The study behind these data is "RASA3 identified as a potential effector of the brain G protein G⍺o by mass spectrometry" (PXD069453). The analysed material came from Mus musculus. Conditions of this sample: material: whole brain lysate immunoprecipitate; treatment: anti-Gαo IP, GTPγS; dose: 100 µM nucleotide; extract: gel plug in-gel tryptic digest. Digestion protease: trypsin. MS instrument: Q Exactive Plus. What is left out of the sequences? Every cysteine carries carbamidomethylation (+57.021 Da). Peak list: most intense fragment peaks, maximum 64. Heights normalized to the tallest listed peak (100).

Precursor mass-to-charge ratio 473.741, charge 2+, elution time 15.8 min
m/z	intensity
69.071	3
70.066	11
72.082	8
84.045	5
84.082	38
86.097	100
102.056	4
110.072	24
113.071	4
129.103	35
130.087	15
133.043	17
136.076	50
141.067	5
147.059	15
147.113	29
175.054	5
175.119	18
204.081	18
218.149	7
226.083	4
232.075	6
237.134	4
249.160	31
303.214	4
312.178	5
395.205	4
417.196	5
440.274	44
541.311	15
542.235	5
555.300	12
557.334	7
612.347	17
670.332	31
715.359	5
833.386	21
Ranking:
1. IYDDHRK (99%)
Mods: none
Formula: C41H63N13O13
Cleavages seen: 6 of 6
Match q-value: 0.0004
Observed mass: 945.467 Da
Stretches of unproven order: none
Ions assigned: {"imm L/I": 86.10, "imm Y": 136.08, "y3": 440.27, "imm K-NH3": 84.08, "y1-H2O": 129.10, "a2": 249.16, "y5": 670.33, "y1": 147.11, "imm H": 110.07, "y6": 833.39, "y1-NH3": 130.09, "y4": 555.30, "y6(2+)": 417.20, "y2": 303.21}